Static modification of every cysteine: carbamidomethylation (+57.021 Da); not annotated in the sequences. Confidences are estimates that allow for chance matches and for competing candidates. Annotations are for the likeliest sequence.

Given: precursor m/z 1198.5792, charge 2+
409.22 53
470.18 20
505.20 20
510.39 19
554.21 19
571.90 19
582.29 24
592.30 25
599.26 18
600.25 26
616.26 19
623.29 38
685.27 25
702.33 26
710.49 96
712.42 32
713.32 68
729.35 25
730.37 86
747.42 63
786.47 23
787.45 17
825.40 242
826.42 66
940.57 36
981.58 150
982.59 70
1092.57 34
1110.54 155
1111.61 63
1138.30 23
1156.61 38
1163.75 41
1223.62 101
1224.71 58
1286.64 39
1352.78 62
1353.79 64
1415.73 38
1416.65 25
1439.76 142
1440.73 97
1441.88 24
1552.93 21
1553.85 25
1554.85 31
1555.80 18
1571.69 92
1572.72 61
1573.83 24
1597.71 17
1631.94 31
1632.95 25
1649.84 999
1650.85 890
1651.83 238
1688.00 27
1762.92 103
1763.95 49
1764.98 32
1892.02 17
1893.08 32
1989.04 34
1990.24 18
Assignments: y3 (409.22) | b4 (505.20) | b5-H2O (616.26) | y5 (623.29) | y6 (710.49) | b6-H2O (729.35) | b6-NH3 (730.37) | b6 (747.42) | y7 (825.40) | b8-NH3 (940.57) | y9 (981.58) | y9 iso1 (982.59) | y10-H2O (1092.57) | y10 (1110.54) | y10 iso1 (1111.61) | b10-NH3 (1156.61) | y11 (1223.62) | y11 iso1 (1224.71) | b11 (1286.64) | y12 (1352.78) | y12 iso1 (1353.79) | b12 (1415.73) | b12 iso1 (1416.65) | y13 (1439.76) | y13 iso1 (1440.73) | b14-H2O (1553.85) | b14-NH3 (1554.85) | b14-NH3 iso1 (1555.80) | b14 (1571.69) | b14 iso1 (1572.72) | y15-H2O (1631.94) | y15-H2O iso1 (1632.95) | y15 (1649.84) | y15 iso1 (1650.85) | y16 (1762.92) | y16 iso1 (1763.95)
Plausible peptides:
1) FNNEEIPLSEIEGVDSTIYAR (prob. 99%)
Chemical formula: C105H162N26O38 | Monoisotopic mass: 2395.1543 Da | Error: -4.4 ppm | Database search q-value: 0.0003 | Organism: Mesomycoplasma hyopneumoniae | Residues whose order the peaks leave open: F1-E4, P7-L8, G13-V14, T17-I18, Y19-R21

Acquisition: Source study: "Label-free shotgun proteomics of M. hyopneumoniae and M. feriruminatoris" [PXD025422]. Species listed for the study: Mesomycoplasma hyopneumoniae 232 and Mycoplasma feriruminatoris. Conditions of this sample: strain: 232; material: cells; medium: Hayflick medium without glucose with 0.5% sodium pyruvate; time: 48 h growth. The proteins were cleaved with trypsin. Mass spectrometer LTQ Orbitrap Velos, fragmentation CID. Fragment m/z values are accurate only to about 0.5.